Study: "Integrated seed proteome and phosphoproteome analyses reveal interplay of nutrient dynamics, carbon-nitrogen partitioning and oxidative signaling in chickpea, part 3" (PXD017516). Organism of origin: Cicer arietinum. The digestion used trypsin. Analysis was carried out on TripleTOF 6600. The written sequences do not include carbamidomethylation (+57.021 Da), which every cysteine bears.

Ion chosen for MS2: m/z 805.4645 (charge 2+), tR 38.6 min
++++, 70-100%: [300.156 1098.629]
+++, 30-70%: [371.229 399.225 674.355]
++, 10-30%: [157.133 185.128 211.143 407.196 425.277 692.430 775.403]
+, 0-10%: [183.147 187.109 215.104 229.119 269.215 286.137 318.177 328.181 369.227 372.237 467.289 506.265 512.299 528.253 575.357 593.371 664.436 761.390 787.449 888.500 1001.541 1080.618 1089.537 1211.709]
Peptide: AIDVIPLLTPAVMEK (99%)
Molecular formula: C74H128N16O21S; Calculated mass: 1608.9161 Da; Bond coverage: 8 of 14; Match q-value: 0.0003; Protein: Probable voltage-gated potassium channel subunit beta (LOC101515012, A0A1S2Y2I6); Residues: 298-312; Organism: Cicer arietinum; Neutral mass: 1608.914 Da
Peaks accounted for: a2 = 157.133, b2 = 185.128, internal DV-CO = 187.109, internal IP = 211.143, internal DV = 215.104, internal ID = 229.119, b3 = 300.156, a4 = 371.229, b4 = 399.225, y3 = 407.196, internal PLLT = 425.277, y4 = 506.265, internal PAVME = 528.253, internal PLLTPA = 593.371, y6 = 674.355, y7 = 775.403, y10-H2O = 1080.618, y10 = 1098.629, y11 = 1211.709